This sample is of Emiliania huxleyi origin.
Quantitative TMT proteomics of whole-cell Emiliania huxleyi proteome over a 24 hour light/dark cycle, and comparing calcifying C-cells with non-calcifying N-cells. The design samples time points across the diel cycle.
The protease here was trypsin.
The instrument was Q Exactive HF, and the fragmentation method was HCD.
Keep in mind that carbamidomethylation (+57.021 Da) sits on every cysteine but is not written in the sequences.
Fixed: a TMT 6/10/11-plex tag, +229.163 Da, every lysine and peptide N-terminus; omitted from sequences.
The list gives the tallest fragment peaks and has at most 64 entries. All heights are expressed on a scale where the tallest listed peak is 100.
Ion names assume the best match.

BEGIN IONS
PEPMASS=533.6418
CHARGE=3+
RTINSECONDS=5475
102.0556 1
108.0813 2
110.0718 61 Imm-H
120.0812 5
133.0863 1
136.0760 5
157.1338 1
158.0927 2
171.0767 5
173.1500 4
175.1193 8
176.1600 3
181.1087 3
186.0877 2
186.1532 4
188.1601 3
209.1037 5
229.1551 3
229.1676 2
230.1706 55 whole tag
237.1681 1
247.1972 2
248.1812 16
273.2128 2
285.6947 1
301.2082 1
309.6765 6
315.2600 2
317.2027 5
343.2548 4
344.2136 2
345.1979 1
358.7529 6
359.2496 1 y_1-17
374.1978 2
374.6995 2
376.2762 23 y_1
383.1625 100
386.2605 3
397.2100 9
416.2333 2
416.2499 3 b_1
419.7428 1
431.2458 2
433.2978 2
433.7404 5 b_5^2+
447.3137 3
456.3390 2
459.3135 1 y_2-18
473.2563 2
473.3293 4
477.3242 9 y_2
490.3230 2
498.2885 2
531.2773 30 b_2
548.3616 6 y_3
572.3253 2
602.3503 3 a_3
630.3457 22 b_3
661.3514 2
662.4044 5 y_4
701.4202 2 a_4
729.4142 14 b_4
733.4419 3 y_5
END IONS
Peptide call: WDVVHANATK (high, 99%)
Molecular formula: C67[13C]8H117N17[15N]2O19; Calculated mass: 1597.8982 Da; Error: +3.3 ppm; Bonds covered: 9 of 9; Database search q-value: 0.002; Neutral mass: 1597.904 Da; Stretches of unproven order: none